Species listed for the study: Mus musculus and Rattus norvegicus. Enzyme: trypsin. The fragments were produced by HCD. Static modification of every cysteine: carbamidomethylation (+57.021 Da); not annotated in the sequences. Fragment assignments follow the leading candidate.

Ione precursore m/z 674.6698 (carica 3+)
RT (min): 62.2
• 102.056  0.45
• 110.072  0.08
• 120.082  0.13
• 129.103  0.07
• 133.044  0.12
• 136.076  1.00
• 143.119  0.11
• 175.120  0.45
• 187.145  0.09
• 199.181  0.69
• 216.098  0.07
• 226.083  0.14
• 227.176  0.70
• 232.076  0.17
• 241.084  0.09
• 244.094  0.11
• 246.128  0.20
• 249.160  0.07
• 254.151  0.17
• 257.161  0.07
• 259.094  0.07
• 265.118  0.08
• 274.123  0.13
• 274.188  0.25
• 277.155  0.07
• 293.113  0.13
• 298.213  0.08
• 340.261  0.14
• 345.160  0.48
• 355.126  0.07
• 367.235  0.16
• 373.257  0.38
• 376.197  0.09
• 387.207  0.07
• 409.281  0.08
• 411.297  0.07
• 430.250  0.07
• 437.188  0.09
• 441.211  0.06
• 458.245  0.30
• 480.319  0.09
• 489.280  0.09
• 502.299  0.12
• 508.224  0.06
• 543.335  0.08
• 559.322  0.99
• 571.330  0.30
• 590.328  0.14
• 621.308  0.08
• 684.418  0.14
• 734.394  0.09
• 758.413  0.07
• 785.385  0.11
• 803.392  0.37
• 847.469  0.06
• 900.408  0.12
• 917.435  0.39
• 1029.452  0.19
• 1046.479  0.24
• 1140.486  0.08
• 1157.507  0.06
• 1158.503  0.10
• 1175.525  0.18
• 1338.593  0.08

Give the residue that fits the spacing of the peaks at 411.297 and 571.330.
Between the peaks lies a gap of 160.033, matching cysteine (C) with carbamidomethylation, for which the residue mass is 160.031.

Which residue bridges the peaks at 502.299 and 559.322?
The spacing comes out at 57.023. That corresponds to glycine (G), residue mass 57.021.

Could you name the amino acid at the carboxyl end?
Arginine, i.e. R.

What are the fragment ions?
  136.08 Imm-Y
  559.32 y5
  227.18 b2
  199.18 a2
  345.16 int(IAC)
  102.06 Imm-E
  175.12 y1
  917.44 y8
  373.26 y3
  803.39 y7
  571.33 b5
  458.25 int(LIAC)
  274.19 y2
  1046.48 y9
  246.13 int(CL-CO)
  1029.45 y9-NH3
  1175.53 y10
  232.08 int(AC)
  226.08 int(EN-H2O)
  340.26 b3
  684.42 b6
  293.11 int(YE)
  274.12 int(CL)
  900.41 y8-NH3
  502.30 y4
  133.04 Imm-C(cam)
  244.09 int(EN)
  785.39 y7-H2O
  1158.50 y10-NH3
  437.19 int(CLY)
  241.08 int(EE-H2O)
  265.12 int(YE-CO)
  1338.59 y11
  543.34 a5
  298.21 int(LIA)
  411.30 b4
  277.16 int(LY)
  249.16 int(LY-CO)
  257.16 y2-NH3
  216.10 int(EN-CO)
  259.09 int(EE)
  508.22 int(ACLY)
  1157.51 y10-H2O

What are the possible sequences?
* ILIACLYEENEDGEVVR (confidence 99%)